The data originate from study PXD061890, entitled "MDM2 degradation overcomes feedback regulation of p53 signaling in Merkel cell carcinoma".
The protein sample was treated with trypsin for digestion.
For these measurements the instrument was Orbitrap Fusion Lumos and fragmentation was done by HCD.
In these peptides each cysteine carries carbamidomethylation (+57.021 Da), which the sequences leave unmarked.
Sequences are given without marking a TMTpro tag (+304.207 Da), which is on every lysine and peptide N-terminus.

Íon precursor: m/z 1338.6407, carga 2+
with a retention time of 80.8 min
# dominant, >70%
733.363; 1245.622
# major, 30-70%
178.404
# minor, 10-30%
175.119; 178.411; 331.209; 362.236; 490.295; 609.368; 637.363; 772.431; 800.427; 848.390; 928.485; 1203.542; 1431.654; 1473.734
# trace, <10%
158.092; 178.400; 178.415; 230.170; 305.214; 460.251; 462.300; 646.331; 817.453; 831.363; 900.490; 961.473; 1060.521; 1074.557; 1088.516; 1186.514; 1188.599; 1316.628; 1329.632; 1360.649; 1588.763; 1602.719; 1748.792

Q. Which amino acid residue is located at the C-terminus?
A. R, that is, arginine.

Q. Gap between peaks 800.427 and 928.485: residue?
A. Gap: 128.058 | Match: glutamine (Q) | Residue mass: 128.059

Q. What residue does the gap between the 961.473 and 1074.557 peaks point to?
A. gap=113.084; residue=leucine or isoleucine (L/I); residue mass=113.084

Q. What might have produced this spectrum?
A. GQFYQCDLDGNLLDSWEGVR
How sure: very strong, 99%

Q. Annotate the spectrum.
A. 733.363 y6, 1245.622 y11, 331.209 y3, 637.363 b3, 1203.542 b7, 1473.734 y13, 490.295 b2, 800.427 b4, 1431.654 b9, 928.485 b5, 175.119 y1, 848.390 y7, 362.236 b1, 609.368 a3, 772.431 a4, 1360.649 y12, 961.473 y8, 1316.628 b8, 462.300 a2, 1074.557 y9, 646.331 y5, 460.251 y4, 1588.763 y14, 1088.516 b6, 1748.792 y15, 1329.632 prec-H2O++, 305.214 cleaved tag, 1602.719 b11, 900.490 a5, 1188.599 y10, 1060.521 a6, 158.092 y1-NH3, 1186.514 b7-NH3, 831.363 y7-NH3

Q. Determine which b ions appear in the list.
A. b1, b2, b3, b4, b5, b6, b7, b8, b9 and b11.

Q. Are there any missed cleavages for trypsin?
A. Missed cleavages: none.

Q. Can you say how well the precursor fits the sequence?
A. Calculated m/z: 1338.6378; error: +2.2 ppm.

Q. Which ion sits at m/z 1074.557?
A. m/z 1074.557 is labelled y9, which refers to the last 9 residues (LLDSWEGVR), charge 1+.